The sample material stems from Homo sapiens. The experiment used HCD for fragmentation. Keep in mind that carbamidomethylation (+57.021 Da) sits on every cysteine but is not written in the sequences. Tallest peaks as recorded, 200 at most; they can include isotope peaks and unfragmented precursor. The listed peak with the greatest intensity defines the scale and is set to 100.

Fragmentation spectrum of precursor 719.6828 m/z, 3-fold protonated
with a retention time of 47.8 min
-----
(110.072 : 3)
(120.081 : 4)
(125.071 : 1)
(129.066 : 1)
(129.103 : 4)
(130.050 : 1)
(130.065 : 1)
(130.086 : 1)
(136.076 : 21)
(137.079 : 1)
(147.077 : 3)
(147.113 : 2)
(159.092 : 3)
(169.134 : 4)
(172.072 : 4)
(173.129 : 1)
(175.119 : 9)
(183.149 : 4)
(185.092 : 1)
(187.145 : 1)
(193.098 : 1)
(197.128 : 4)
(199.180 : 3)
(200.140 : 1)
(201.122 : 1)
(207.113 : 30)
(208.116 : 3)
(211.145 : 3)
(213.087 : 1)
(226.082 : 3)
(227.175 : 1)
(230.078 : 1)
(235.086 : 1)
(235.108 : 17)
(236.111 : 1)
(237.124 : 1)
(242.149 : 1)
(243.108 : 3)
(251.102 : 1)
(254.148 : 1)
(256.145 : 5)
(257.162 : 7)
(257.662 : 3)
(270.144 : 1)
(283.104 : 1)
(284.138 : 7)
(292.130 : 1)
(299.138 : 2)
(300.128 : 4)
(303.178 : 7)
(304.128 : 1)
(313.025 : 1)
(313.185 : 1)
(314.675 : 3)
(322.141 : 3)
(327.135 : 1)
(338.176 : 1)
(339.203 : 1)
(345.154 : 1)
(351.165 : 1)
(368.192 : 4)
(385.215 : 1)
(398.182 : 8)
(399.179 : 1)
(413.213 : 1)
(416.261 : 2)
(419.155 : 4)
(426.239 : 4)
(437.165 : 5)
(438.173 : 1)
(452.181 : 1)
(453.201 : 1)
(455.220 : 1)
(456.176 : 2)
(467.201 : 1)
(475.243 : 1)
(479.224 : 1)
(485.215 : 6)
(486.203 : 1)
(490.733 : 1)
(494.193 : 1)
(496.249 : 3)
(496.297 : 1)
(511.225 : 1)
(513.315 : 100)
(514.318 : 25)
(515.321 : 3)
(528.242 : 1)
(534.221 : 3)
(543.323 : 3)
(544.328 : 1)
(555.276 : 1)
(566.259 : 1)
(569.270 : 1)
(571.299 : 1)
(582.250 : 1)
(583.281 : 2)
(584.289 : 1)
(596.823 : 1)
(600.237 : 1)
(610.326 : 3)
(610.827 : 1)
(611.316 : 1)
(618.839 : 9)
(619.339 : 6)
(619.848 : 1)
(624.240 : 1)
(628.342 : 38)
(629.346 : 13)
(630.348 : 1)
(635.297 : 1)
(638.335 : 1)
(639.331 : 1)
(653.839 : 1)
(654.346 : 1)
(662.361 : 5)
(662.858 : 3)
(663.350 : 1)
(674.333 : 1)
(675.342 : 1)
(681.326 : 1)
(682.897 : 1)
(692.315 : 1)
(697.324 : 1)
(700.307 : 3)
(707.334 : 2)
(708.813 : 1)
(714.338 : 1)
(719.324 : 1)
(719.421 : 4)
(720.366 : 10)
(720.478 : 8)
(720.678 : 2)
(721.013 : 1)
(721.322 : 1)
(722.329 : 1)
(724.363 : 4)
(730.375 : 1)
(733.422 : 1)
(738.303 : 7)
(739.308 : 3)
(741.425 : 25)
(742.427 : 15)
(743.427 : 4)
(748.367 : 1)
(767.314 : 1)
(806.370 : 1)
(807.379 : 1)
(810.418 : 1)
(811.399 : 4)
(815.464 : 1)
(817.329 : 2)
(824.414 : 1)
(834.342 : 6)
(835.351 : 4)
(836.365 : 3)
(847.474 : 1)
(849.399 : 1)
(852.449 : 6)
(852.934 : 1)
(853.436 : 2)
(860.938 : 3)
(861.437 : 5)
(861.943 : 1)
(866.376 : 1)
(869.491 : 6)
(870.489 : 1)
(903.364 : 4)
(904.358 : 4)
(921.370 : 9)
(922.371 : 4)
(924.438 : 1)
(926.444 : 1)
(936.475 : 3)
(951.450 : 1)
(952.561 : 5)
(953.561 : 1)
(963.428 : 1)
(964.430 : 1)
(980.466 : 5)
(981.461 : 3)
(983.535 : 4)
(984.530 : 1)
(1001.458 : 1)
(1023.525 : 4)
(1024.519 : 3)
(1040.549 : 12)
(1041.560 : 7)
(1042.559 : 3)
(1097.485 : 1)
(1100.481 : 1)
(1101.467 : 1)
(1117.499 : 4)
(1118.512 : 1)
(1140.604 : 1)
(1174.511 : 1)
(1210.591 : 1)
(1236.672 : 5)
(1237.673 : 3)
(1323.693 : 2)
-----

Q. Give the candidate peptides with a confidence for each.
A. AYSDPWNSPVGNQLDPIQR, probability 99%

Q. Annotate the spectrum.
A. 175.119 -> y1 | 303.178 -> y2 | 416.261 -> y3 | 513.315 -> y4 | 257.162 -> y4²⁺ | 628.342 -> y5 | 314.675 -> y5²⁺ | 741.425 -> y6 | 869.491 -> y7 | 983.535 -> y8 | 1040.549 -> y9 | 1236.672 -> y11 | 618.839 -> y11²⁺ | 1323.693 -> y12 | 662.361 -> y12²⁺ | 860.938 -> y15²⁺ | 235.108 -> b2 | 322.141 -> b3 | 437.165 -> b4 | 534.221 -> b5 | 834.342 -> b7 | 921.370 -> b8 | 1117.499 -> b10 | 1174.511 -> b11 | 610.326 -> y5-H2O | 611.316 -> y5-NH3 | 852.449 -> y7-NH3 | 426.239 -> y7-H2O²⁺ | 1023.525 -> y9-NH3 | 653.839 -> y12-NH3²⁺ | 304.128 -> b3-H2O | 419.155 -> b4-H2O | 903.364 -> b8-H2O | 1100.481 -> b10-NH3 | 207.113 -> a2 | 169.134 -> int PV-CO | 172.072 -> int GN | 183.149 -> int PI-CO | 185.092 -> int SP | 197.128 -> int PV | 211.145 -> int PI | 213.087 -> int DP | 242.149 -> int QL | 243.108 -> int NQ | 251.102 -> int YS | 254.148 -> int PVG | 256.145 -> int PW-CO | 284.138 -> int PW | 299.138 -> int NSP | 339.203 -> int PIQ | 368.192 -> int PVGN | 398.182 -> int PWN | 413.213 -> int GNQL | 485.215 -> int PWNS | 486.203 -> int SDPW | 496.249 -> int PVGNQ | 136.076 -> Y immonium | 159.092 -> W immonium | 137.079 -> Y immonium isotope | 208.116 -> a2 isotope | 236.111 -> b2 isotope | 257.662 -> y4²⁺ isotope | 514.318 -> y4 isotope | 515.321 -> y4 2nd isotope | 619.339 -> y11²⁺ isotope | 629.346 -> y5 isotope | 630.348 -> y5 2nd isotope | 654.346 -> y12-NH3²⁺ isotope | 662.858 -> y12²⁺ isotope | 742.427 -> y6 isotope | 743.427 -> y6 2nd isotope | 835.351 -> b7 isotope | 861.437 -> y15²⁺ isotope | 861.943 -> y15²⁺ 2nd isotope | 870.489 -> y7 isotope | 922.371 -> b8 isotope | 984.530 -> y8 isotope | 1041.560 -> y9 isotope | 1042.559 -> y9 2nd isotope | 1118.512 -> b10 isotope | 1237.673 -> y11 isotope

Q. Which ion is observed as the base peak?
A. You are looking at y4 at m/z 513.315, which corresponds to the last 4 residues (PIQR), charge 1+.